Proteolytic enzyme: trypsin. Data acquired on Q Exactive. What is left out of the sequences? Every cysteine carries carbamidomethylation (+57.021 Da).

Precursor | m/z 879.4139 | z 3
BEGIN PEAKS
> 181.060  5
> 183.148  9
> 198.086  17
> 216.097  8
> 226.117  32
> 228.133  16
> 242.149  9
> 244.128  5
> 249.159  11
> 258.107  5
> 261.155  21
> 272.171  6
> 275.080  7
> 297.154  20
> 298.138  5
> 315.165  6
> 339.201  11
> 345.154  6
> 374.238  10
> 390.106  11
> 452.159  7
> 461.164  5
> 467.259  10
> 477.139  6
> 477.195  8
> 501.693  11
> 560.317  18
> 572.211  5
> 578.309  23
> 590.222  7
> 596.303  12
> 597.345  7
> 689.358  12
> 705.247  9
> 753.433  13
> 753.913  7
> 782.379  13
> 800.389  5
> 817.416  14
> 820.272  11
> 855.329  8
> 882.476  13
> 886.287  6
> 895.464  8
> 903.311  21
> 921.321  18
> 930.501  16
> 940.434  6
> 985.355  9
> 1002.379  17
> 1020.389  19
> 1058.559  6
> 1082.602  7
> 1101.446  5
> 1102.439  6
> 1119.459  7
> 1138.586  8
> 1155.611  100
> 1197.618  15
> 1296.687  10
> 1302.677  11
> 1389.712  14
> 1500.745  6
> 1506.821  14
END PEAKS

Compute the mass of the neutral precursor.
Mass (neutral) 2635.220 Da, computed as (m/z − 1.00728) × 3.

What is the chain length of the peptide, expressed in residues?
It has 22 residues.

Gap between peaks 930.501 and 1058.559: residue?
The spacing of 128.058 matches glutamine (Q), whose residue mass is 128.059.

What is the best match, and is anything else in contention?
CNDSLDDTVVQSFPQIQEWLNK (confident, 99%)

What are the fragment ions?
internal QS-H2O at 198.086 | internal QS at 216.097 | internal PQ at 226.117 | internal VQ at 228.133 | internal QI at 242.149 | y2-NH3 at 244.128 | internal QE at 258.107 | y2 at 261.155 | b2 at 275.080 | internal VQS-H2O at 297.154 | internal VQS at 315.165 | internal PQI at 339.201 | y3 at 374.238 | b3 at 390.106 | internal PQIQ at 467.259 | b4 at 477.139 | y4 at 560.317 | b5-H2O at 572.211 | y9^2 at 578.309 | b5 at 590.222 | internal PQIQE at 596.303 | y5 at 689.358 | b6 at 705.247 | internal PQIQEW at 782.379 | y6-NH3 at 800.389 | y6 at 817.416 | b7 at 820.272 | b8-H2O at 903.311 | b8 at 921.321 | y7 at 930.501 | b9-H2O at 1002.379 | b9 at 1020.389 | y8 at 1058.559 | b10-H2O at 1101.446 | b10-NH3 at 1102.439 | b10 at 1119.459 | y9-NH3 at 1138.586 | y9 at 1155.611 | y10 at 1302.677 | y11 at 1389.712 | y12-NH3 at 1500.745

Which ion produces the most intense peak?
The signal at m/z 1155.611 is annotated y9: the last 9 residues (PQIQEWLNK), charge 1+.

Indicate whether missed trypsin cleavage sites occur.
None were missed.